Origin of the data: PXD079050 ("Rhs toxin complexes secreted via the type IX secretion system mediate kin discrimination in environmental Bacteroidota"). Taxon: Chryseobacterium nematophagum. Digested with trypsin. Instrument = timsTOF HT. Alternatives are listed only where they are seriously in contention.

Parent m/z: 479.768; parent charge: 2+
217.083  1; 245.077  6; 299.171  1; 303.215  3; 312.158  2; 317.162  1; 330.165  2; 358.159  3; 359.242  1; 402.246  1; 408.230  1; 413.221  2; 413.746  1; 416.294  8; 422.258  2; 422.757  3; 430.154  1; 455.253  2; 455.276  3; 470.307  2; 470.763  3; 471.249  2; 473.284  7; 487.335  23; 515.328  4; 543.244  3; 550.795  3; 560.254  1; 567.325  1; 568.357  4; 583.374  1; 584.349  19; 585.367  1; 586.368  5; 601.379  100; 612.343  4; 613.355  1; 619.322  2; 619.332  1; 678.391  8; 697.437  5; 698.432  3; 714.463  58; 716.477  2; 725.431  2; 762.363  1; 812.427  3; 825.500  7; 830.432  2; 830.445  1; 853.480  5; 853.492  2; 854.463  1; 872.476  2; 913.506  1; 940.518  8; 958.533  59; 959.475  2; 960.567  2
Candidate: DEINALKR
ID confidence: 0.75
Other contenders: nothing close
Observed mass: 957.521 Da
Peak annotations: y2 303.22, y3 416.29, y4 487.34, y5 601.38, y6 714.46, y7++ 422.26, b2 245.08, b3 358.16, b5 543.24, y4-NH3 470.31, y5-NH3 584.35, y6-NH3 697.44, y7-H2O 825.50, y7-NH3++ 413.75, a2 217.08, a3 330.17, prec-H2O++ 470.76, prec 958.53, int(INA) 299.17